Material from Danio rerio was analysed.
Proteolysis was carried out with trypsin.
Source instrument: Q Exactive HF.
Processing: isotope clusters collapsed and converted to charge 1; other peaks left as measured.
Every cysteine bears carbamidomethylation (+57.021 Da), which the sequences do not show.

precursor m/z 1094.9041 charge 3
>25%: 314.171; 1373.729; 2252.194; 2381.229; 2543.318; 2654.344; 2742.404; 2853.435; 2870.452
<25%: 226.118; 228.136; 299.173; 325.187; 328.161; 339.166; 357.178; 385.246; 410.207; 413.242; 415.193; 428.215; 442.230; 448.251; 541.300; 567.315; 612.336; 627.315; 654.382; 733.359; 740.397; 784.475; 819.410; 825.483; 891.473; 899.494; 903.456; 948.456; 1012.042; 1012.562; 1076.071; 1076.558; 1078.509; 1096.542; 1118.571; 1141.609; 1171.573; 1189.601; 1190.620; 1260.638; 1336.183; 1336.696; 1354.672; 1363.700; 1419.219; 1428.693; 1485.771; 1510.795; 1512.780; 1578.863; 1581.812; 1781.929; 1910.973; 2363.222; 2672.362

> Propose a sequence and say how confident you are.
* ALEVQAQYQTQLQSLAHLAAGLEEELSSVR, near certain, 99%

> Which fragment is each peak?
[(448.251, "y4"), (819.410, "y7"), (410.207, "y7(2+)"), (948.456, "y8"), (1118.571, "y10"), (1189.601, "y11"), (1510.795, "y14"), (1581.812, "y15"), (1781.929, "y17"), (891.473, "y17(2+)"), (1076.071, "y20(2+)"), (2252.194, "y21"), (1190.620, "y22(2+)"), (2543.318, "y23"), (1336.183, "y24(2+)"), (2742.404, "y25"), (2870.452, "y26"), (314.171, "b3"), (413.242, "b4"), (541.300, "b5"), (612.336, "b6"), (740.397, "b7"), (903.456, "b8"), (1260.638, "b11"), (1373.729, "b12"), (1012.042, "b18(2+)"), (1171.573, "y11-H2O"), (2363.222, "y22-NH3"), (2654.344, "y24-NH3"), (2853.435, "y26-NH3"), (385.246, "a4"), (228.136, "int(VQ)"), (299.173, "int(VQA)"), (328.161, "int(QAQ)"), (339.166, "int(EVQ-H2O)"), (357.178, "int(EVQ)"), (428.215, "int(EVQA)")]